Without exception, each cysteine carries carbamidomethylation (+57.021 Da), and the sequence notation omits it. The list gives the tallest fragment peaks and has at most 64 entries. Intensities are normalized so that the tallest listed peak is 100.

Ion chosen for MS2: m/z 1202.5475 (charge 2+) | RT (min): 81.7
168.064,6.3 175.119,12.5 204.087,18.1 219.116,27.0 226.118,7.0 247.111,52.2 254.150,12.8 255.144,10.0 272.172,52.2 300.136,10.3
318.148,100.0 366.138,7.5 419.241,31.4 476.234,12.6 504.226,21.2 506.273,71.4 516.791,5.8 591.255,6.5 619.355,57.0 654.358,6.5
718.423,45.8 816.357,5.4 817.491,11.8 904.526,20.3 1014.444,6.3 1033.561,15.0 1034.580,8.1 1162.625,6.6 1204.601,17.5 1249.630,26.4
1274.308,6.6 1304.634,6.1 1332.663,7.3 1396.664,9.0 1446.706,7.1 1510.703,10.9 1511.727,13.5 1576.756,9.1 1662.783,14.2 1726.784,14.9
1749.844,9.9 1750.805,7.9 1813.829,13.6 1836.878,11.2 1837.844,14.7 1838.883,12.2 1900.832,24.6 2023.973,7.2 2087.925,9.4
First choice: M[+15.9949]VAWSSSENM[+15.9949]SEESVVLSFPR - confident
Modifications: oxidation on M1 and oxidation on M10
Theoretical neutral mass: 2403.0723 Da
Error: +3.4 ppm
Explained intensity: 77%
Bonds covered: 18 of 20
Species: Homo sapiens
Observed mass: 2403.080 Da
Annotation:
- 175.12: y1
- 219.12: a2
- 247.11: b2
- 254.15: b3-CH4SO
- 255.14: y2-NH3
- 272.17: y2
- 300.14: b3-H2O
- 318.15: b3
- 419.24: y3
- 476.23: a4
- 504.23: b4
- 506.27: y4
- 591.26: b5
- 619.36: y5
- 718.42: y6
- 817.49: y7
- 904.53: y8
- 1033.56: y9
- 1162.63: y10
- 1249.63: y11
- 1396.66: y12
- 1510.70: y13
- 1662.78: y15-CH4SO
- 1726.78: y15
- 1813.83: y16
- 1900.83: y17

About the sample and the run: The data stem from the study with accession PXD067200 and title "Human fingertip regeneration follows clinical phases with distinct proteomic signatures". The biological material was derived from Homo sapiens. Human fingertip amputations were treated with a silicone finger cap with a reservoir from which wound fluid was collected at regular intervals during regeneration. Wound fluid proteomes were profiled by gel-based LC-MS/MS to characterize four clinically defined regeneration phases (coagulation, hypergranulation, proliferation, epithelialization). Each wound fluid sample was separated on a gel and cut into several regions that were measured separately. Sample details: material: wound fluid; clinical group: fingertip amputation wound; treatment: silicone finger cap. Proteolysis was carried out with trypsin. Instrument of acquisition: Q Exactive HF.